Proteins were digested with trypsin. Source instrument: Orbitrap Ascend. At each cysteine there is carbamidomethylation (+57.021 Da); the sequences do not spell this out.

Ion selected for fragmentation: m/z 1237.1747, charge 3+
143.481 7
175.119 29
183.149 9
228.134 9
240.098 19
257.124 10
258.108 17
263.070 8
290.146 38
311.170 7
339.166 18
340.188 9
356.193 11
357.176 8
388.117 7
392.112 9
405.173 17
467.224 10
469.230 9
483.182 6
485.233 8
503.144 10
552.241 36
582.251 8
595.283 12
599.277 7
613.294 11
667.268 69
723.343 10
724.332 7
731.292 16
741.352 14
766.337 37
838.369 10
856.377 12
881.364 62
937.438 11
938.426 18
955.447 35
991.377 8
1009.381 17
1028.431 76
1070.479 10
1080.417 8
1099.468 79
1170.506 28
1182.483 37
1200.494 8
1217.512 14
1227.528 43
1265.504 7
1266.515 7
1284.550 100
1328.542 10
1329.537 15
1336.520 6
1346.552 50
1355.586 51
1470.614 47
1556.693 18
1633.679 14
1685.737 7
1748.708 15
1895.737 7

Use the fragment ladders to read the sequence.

Precursor neutral mass is 3708.502 Da (m/z 1237.1747, charge state 3+).

The y series is read from the C-terminus and starts from water plus a proton (19.018):
y1 175.119: +156.101 = R
y2 290.146: +115.027 = D
y3 405.173: +115.027 = D
y4 552.241: +147.068 = F
y5 667.268: +115.027 = D
y6 766.337: +99.069 = V
y7 881.364: +115.027 = D
y8 1028.431: +147.067 = F
y9 1099.468: +71.037 = A
y10 1170.506: +71.038 = A
y11 1227.528: +57.022 = G
y12 1284.550: +57.022 = G
y13 1355.586: +71.036 = A
y14 1470.614: +115.028 = D
y15 1633.679: +163.065 = Y
y16 1748.708: +115.029 = D
y17 1895.737: +147.029 = M(+15.99)
Subtracting the last y ion from MH+: 1813.77 = a stretch of undetermined residues

b series (read from the N-terminus; start 1.007, a proton):
b2 258.108: +257.101 = a mass that would fit A + W, or C(+57.02) + P, or E + Q
b3 357.176: +99.068 = V
b4 485.233: +128.057 = Q
b5 613.294: +128.061 = Q
b6 741.352: +128.058 = Q
b7 856.377: +115.025 = D
b8 955.447: +99.070 = V
b9 1070.479: +115.032 = D
b10 1217.512: +147.033 = M(+15.99)
b11 1346.552: +129.040 = E
b13 1556.693: +210.141 = a mass that would fit L/I + P
b14 1685.737: +129.044 = E

Given the precursor mass, the b ion at 1685.737 and the y ion at 1895.737 break bonds that are 129.04 apart: E

Putting the steps together: [gap 257.101]VQQQDVDM[Oxidation]E[gap 210.141]EEM[Oxidation]DYDAGGAAFDVDFDDR. This is not a full sequence.

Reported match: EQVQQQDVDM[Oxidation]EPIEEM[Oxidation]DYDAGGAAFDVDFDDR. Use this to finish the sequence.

257.101: EQ, 257.101 by calculation
210.141: PI, 210.137 by calculation
The peptide's calculated mass is 3708.499 Da.

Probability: 0.99
Matched peaks: y1 at 175.119, y2 at 290.146, y3 at 405.173, y4 at 552.241, y5 at 667.268, y6 at 766.337, y7 at 881.364, y8 at 1028.431, y9 at 1099.468, y10 at 1170.506, y11 at 1227.528, y12 at 1284.550, y13 at 1355.586, y14 at 1470.614, y15 at 1633.679, y16 at 1748.708, y17 at 1895.737, y21++ at 1182.483, b2 at 258.108, b3 at 357.176, b4 at 485.233, b5 at 613.294, b6 at 741.352, b7 at 856.377, b8 at 955.447, b9 at 1070.479, b10 at 1217.512, b11 at 1346.552, b13 at 1556.693, b14 at 1685.737, b2-H2O at 240.098, b3-H2O at 339.166, b4-H2O at 467.224, b5-H2O at 595.283, b6-H2O at 723.343, b6-NH3 at 724.332, b7-H2O at 838.369, b8-H2O at 937.438, b8-NH3 at 938.426, b10-NH3 at 1200.494, b11-H2O at 1328.542, b11-NH3 at 1329.537, internal QV at 228.134, internal QQ at 257.124, internal DM[Oxidation] at 263.070, internal EPI at 340.188, internal QVQ at 356.193, internal DM[Oxidation]E at 392.112, internal EPIE at 469.230, internal PIEEM[Oxidation]D at 731.292